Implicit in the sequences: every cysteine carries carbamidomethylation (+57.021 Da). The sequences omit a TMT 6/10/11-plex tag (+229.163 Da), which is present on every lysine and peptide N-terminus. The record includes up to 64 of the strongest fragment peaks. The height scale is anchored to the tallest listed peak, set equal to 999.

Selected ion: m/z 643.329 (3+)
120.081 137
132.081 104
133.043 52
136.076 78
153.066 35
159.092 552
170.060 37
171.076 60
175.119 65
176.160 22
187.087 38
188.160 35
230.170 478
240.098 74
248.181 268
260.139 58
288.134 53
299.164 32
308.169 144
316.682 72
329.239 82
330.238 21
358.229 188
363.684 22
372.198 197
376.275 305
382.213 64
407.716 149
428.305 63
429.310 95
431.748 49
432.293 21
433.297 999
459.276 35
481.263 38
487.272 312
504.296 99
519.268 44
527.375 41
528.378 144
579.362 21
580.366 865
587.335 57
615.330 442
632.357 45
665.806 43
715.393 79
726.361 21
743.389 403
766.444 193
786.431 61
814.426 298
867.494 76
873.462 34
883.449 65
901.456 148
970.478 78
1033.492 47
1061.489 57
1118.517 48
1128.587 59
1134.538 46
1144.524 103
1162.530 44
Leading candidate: QEQQASCTWFGK (0.99)
Chemical formula: C79[13C]8H132N20[15N]2O25S
Protein match: Peripheral plasma membrane protein CASK (CASK, O14936)
Protein positions: 692-703
Organism: Homo sapiens
Observed mass: 1926.965 Da
Order not fixed by the main ion series: none
Ions assigned: 376.275 y1; 433.297 y2; 580.366 y3; 766.444 y4; 867.494 y5; 358.229 b1; 487.272 b2; 615.330 b3; 743.389 b4; 814.426 b5; 901.456 b6; 1061.489 b7; 1162.530 b8; 726.361 b4-NH3; 883.449 b6-H2O; 1144.524 b8-H2O; 330.238 a1; 459.276 a2; 587.335 a3; 715.393 a4; 786.431 a5; 873.462 a6; 1033.492 a7; 1134.538 a8; 260.139 internal TW-CO; 288.134 internal TW; 120.081 immonium F; 133.043 immonium C(cam); 159.092 immonium W; 230.170 intact tag

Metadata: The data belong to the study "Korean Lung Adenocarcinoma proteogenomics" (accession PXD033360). Material from Homo sapiens was analysed. The digesting enzyme was trypsin. The measurements used Q Exactive as the mass spectrometer and HCD for fragmentation.